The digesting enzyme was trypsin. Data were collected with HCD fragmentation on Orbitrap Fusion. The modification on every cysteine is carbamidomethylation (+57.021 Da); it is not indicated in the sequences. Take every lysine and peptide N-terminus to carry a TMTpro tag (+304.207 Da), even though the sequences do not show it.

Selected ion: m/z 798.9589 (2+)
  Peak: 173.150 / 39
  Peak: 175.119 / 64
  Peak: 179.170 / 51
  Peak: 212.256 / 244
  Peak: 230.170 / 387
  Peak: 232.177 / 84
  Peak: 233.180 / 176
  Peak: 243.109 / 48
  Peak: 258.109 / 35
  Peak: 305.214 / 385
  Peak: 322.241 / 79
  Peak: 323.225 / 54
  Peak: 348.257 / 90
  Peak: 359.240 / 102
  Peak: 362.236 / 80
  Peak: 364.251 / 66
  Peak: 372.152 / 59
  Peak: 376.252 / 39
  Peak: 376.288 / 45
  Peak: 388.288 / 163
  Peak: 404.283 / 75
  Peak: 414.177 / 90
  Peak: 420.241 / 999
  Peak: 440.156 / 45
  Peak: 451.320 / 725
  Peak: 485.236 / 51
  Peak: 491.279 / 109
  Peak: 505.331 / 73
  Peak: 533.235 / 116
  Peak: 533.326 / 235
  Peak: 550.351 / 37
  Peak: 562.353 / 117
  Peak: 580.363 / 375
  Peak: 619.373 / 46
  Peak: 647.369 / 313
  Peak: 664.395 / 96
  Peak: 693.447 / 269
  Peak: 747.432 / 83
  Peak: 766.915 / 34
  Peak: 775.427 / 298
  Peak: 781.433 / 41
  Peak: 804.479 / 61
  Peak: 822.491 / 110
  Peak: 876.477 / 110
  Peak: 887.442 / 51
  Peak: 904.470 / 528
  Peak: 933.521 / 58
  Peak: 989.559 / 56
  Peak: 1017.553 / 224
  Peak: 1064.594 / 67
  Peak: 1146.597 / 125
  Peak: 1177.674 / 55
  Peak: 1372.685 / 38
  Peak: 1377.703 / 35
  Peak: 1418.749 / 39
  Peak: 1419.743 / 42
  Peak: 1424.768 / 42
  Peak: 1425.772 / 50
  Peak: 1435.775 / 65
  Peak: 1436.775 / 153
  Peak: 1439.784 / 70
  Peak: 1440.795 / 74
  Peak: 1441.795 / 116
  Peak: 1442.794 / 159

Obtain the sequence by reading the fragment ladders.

The precursor has m/z 798.9589 and charge 2+, which gives a neutral mass of 1595.903 Da.

From a start of water plus a proton (19.018), the y ions read from the C-terminal end:
y1 451.320: +432.302 = K(+304.21)
y2 580.363: +129.043 = E
y3 693.447: +113.084 = L/I
y4 822.491: +129.044 = E
y6 1064.594: +242.103 = a gap that may be N + Q (this step gives no order)
y7 1177.674: +113.080 = L/I
Interval from the last y ion to the full peptide (MH+): 419.24 = D with the terminal +304.21

b ladder, starting at 1.007 for a proton, read from the N-terminus:
b1 420.241: +419.234 = D with the terminal +304.21
b2 533.326: +113.085 = L/I
b3 647.369: +114.043 = N
b4 775.427: +128.058 = Q
b5 904.470: +129.043 = E
b6 1017.553: +113.083 = L/I
b7 1146.597: +129.044 = E
(MH+ - H2O) less the final b ion: 432.30 = K(+304.21)

The peptide comes out as DLNQEIEK, calculated mass 1595.902 Da. The mass differences alone cannot distinguish L from I.

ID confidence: very high, 99%
Ion assignments: 243.109: internal-NQ | 258.109: internal-QE | 305.214: cleaved tag | 372.152: internal-NQE | 420.241: b1 | 451.320: y1 | 485.236: internal-LNQE | 505.331: a2 | 533.326: b2 | 562.353: y2-H2O | 580.363: y2 | 619.373: a3 | 647.369: b3 | 693.447: y3 | 747.432: a4 | 775.427: b4 | 804.479: y4-H2O | 822.491: y4 | 876.477: a5 | 887.442: b5-NH3 | 904.470: b5 | 933.521: y5-NH3 | 989.559: a6 | 1017.553: b6 | 1064.594: y6 | 1146.597: b7 | 1177.674: y7